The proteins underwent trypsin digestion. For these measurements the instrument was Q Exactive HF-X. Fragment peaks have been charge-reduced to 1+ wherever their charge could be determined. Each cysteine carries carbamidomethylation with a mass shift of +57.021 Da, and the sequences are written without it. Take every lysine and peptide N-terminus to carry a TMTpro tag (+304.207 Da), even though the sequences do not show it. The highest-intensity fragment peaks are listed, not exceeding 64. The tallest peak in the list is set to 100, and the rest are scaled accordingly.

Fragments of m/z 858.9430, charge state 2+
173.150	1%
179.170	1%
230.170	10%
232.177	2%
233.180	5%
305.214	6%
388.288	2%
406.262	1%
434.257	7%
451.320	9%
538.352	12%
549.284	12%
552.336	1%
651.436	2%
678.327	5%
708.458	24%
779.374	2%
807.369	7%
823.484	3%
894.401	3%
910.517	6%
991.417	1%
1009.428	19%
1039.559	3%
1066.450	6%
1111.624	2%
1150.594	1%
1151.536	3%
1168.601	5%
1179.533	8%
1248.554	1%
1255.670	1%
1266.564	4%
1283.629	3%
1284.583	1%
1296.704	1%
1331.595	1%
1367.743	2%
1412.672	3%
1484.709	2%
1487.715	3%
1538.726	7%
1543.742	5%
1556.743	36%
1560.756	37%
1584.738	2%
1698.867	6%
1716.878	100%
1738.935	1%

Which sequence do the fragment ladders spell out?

Precursor m/z 858.9430, charge 2+, neutral mass 1715.871 Da.

Take water plus a proton (19.018) as the start and read the y series from the C-terminus:
y1 451.320: +432.302 = K(+304.21)
y2 538.352: +87.032 = S
y3 651.436: +113.084 = L/I
y4 708.458: +57.022 = G
y5 823.484: +115.026 = D
y6 910.517: +87.033 = S
y7 1039.559: +129.042 = E
y8 1168.601: +129.042 = E
y9 1283.629: +115.028 = D
Interval from the last y ion to the full peptide (MH+): 433.25 = E with the terminal +304.21

b series | from N-terminus | start H+ (1.007):
b1 434.257: +433.250 = E with the terminal +304.21
b2 549.284: +115.027 = D
b3 678.327: +129.043 = E
b4 807.369: +129.042 = E
b5 894.401: +87.032 = S
b6 1009.428: +115.027 = D
b7 1066.450: +57.022 = G
b8 1179.533: +113.083 = L/I
b9 1266.564: +87.031 = S
The last b ion falls 432.30 short of MH+ minus water, which corresponds to K(+304.21)

Match: EDEESDGLSK, calculated mass 1715.871 Da. Note that the steps do not separate L from I.

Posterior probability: 0.99
Matched peaks: intact tag 305.214 | a1 406.262 | b1 434.257 | y1 451.320 | y2 538.352 | b2 549.284 | y3 651.436 | b3 678.327 | y4 708.458 | a4 779.374 | b4 807.369 | y5 823.484 | b5 894.401 | y6 910.517 | b6-H2O 991.417 | b6 1009.428 | y7 1039.559 | b7 1066.450 | y8-H2O 1150.594 | a8 1151.536 | y8 1168.601 | b8 1179.533 | b9-H2O 1248.554 | b9 1266.564 | y9 1283.629 | p 1716.878